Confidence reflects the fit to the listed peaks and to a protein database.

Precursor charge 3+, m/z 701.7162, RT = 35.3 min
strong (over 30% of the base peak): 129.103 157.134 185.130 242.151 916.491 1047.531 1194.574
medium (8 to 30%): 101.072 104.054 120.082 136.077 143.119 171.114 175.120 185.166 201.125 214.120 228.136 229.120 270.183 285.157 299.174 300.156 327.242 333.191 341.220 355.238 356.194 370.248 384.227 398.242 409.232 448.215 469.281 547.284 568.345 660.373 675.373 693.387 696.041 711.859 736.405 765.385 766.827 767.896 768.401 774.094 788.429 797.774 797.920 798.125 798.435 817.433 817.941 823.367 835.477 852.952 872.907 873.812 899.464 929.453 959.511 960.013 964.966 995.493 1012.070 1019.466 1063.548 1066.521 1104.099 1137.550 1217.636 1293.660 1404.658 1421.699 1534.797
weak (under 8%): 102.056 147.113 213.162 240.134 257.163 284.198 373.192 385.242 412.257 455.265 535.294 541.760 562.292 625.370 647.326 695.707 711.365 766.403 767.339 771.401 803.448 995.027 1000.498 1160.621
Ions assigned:
- 147.113: y1
- 535.294: y4
- 765.385: y6
- 1066.521: y9
- 1137.550: y10
- 1194.574: y11
- 1293.660: y12
- 647.326: y12++
- 1421.699: y13
- 711.365: y13++
- 1534.797: y14
- 767.896: y14++
- 817.433: y15++
- 852.952: y16++
- 959.511: y19++
- 995.027: y20++
- 185.130: b2
- 242.151: b3
- 299.174: b4
- 398.242: b5
- 469.281: b6
- 568.345: b7
- 129.103: y1-H2O
- 1404.658: y13-NH3
- 157.134: a2
- 370.248: a5
- 695.707: prec-NH3+++
- 214.120: internal GGV
- 228.136: internal GVA
- 270.183: internal VAV
- 284.198: internal AVI
- 285.157: internal QVG
- 341.220: internal VIQ
- 356.194: internal QVGA
- 412.257: internal AVIQ
- 101.072: imm(Q)
- 102.056: imm(E)
- 104.054: imm(M)
- 696.041: prec-NH3+++ iso1
- 768.401: y14++ iso1
- 817.941: y15++ iso1
- 960.013: y19++ iso1
Peptide call: LAGGVAVIQVGAATETEMKEK at M+1 - probable, 90%
Modified residues: none
Molecular formula: C90H156N24O31S
Calculated mass: 2101.1089 Da
Intensity explained: 48%

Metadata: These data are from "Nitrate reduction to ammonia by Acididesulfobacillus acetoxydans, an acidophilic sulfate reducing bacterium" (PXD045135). The sample was taken from Acididesulfobacillus acetoxydans. Conditions of this sample: strain: DSM 29876; material: cells; medium: anoxic basal medium with glycerol and yeast extract; time: mid-exponential phase; treatment: sulfate as electron acceptor (20 mM sulfate). Enzyme used for proteolysis: trypsin. Setup: Orbitrap Exploris 480, HCD.